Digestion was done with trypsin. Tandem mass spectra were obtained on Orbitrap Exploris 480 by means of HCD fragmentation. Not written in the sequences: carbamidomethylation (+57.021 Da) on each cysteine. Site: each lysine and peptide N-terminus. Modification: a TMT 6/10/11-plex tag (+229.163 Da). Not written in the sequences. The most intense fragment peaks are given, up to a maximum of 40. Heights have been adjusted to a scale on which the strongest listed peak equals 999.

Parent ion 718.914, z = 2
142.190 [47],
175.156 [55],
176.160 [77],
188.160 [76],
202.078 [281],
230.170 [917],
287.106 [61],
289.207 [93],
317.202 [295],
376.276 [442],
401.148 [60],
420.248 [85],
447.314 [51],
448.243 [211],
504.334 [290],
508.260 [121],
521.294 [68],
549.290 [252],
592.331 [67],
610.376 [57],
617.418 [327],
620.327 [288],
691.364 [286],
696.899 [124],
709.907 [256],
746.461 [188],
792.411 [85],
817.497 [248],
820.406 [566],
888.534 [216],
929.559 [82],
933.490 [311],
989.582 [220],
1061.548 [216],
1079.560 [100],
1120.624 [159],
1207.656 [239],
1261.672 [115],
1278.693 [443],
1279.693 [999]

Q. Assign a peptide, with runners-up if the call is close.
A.
* SMTAAELQK (0.99)

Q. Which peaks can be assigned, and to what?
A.
230.170,tag ion
820.406,b6+
376.276,y1+
617.418,y3+
933.490,b7+
317.202,b1+
504.334,y2+
620.327,b4+
691.364,b5+
709.907,prec-H2O++
549.290,b3+
817.497,y5+
989.582,y7+
888.534,y6+
1061.548,b8+
448.243,b2+
746.461,y4+
1120.624,y8+
289.207,a1+
420.248,a2+
792.411,a6+
521.294,a3+
592.331,a4+